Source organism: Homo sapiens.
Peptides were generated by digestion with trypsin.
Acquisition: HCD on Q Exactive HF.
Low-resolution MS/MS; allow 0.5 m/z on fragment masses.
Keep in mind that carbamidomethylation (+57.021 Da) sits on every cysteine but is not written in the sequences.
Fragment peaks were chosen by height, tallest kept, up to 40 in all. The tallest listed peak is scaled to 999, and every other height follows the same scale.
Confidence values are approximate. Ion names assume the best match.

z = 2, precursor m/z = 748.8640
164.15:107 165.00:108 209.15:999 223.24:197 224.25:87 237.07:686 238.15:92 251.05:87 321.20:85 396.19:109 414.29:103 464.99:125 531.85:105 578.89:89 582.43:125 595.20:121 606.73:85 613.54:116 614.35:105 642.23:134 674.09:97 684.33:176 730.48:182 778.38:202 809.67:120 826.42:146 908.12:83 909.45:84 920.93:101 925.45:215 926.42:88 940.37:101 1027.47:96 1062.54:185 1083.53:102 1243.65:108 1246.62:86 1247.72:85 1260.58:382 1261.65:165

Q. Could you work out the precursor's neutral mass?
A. (m/z − 1.00728) × 2 = 1495.713 Da.

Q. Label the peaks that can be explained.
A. 321.20 [y3 +SSK], 778.38 [y7], 925.45 [y8 +F], 582.43 [y10++ +TH], 1260.58 [y11 +P], 237.07 [b2 +HV], 1243.65 [y11-NH3], 1246.62 [b11-NH3], 209.15 [a2], 531.85 [y9++ or b9++], 1062.54 [y9 or b9], 926.42 [y8 isotope], 1247.72 [b11-NH3 isotope], 1261.65 [y11 isotope]

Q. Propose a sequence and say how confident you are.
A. HVPTHFSQQNSSK [high, 99%]

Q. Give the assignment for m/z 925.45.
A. The identity of the m/z 925.45 peak is y8: the last 8 residues (FSQQNSSK), charge 1+.

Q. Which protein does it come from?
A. Zinc finger protein AEBP2 (AEBP2, Q6ZN18), residues 348 to 360.